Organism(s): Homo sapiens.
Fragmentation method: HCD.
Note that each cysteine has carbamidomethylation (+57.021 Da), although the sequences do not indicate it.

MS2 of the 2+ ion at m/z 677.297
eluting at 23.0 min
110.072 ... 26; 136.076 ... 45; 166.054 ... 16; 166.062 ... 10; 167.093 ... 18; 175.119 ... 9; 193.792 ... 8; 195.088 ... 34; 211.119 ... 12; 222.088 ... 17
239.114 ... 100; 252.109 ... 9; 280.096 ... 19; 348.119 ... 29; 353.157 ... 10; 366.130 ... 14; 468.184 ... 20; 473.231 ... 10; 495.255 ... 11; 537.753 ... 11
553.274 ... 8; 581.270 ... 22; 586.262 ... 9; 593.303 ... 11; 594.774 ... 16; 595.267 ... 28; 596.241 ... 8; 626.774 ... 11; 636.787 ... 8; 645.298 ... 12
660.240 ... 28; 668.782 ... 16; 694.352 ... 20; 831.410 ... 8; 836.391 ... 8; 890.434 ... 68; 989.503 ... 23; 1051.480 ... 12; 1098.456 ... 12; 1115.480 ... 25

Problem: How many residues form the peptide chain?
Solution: Residues: 11.

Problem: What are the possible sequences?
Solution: THNDIIHNENM[Oxidation]
Conf.: very strong, 99%

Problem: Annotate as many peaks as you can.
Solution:
| m/z | ion |
|---|---|
| 239.114 | b2 |
| 660.240 | y5 |
| 110.072 | immonium H |
| 1115.480 | y9 |
| 581.270 | b5 |
| 694.352 | b6 |
| 468.184 | b4 |
| 280.096 | y2 |
| 166.054 | y1 |
| 668.782 | precursor-NH3^2 |
| 594.774 | b10^2 |
| 1051.480 | y9-CH4SO |
| 211.119 | a2 |
| 645.298 | precursor-CH4SO^2 |
| 1098.456 | y9-NH3 |
| 537.753 | b9^2 |
| 626.774 | y10^2 |
| 473.231 | b8^2 |
| 353.157 | b3 |
| 252.109 | HN internal |
| 586.262 | b10-NH3^2 |
| 596.241 | y5-CH4SO |
| 831.410 | b7 |
| 553.274 | a5 |

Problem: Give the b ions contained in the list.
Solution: b2, b3, b4, b5, b6, b7, b8, b9 and b10.

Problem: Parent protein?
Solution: Ezrin (EZR, P15311), residues 548 to 558.

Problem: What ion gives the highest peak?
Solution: The ion b2 accounts for m/z 239.114: the first 2 residues (TH), charge 1+.

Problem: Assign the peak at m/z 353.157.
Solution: That's b3 at m/z 353.157, in other words the first 3 residues (THN), charge 1+.